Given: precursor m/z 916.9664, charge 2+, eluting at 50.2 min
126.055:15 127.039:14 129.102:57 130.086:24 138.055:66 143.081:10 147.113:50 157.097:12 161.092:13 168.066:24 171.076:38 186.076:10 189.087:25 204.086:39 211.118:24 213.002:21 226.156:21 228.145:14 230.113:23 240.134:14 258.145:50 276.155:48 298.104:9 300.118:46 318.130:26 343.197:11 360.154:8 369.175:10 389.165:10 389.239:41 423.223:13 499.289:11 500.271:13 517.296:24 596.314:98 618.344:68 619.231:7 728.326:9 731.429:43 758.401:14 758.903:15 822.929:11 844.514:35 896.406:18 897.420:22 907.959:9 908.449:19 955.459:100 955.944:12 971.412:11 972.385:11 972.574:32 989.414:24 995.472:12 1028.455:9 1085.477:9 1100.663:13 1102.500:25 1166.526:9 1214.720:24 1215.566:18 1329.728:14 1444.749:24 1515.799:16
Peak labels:
* 147.113 = y1
* 276.155 = y2
* 389.239 = y3
* 517.296 = y4
* 618.344 = y5
* 731.429 = y6
* 844.514 = y7
* 972.574 = y8
* 1100.663 = y9
* 1214.720 = y10
* 1329.728 = y11
* 1444.749 = y12
* 1515.799 = y13
* 758.401 = y13++
* 822.929 = y14++
* 189.087 = b2
* 318.130 = b3
* 389.165 = b4
* 989.414 = b9
* 1102.500 = b10
* 129.102 = y1-H2O
* 130.086 = y1-NH3
* 258.145 = y2-H2O
* 499.289 = y4-H2O
* 500.271 = y4-NH3
* 171.076 = b2-H2O
* 300.118 = b3-H2O
* 971.412 = b9-H2O
* 972.385 = b9-NH3
* 1085.477 = b10-NH3
* 161.092 = a2
* 907.959 = precursor-H2O++
* 908.449 = precursor-NH3++
* 230.113 = int TQ
* 343.197 = int LTQ
* 758.903 = y13++ M+1
Candidate: STEADDNKQLLTQLEK
Confidence: secure
Lower-ranked matches: none
Molecular formula: C76H129N21O31
Monoisotopic mass: 1831.9163 Da
Mass error: +1.0 ppm
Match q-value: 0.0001
Order taken from the database: S1-T2
Probable co-eluting peptide: ARPVGDPFDPKNDSGAQVSEEQFEK (3+), giving b2 228.145, y3 423.223, b6 596.314, b9 955.459, y8 995.472

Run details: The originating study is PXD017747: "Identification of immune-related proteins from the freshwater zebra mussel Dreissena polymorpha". The sample analysed here came from Dreissena polymorpha. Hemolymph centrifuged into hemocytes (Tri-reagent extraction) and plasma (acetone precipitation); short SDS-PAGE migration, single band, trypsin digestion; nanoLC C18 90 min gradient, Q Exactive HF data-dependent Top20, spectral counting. Proteins were proteolysed with trypsin. Instrument = Q Exactive HF.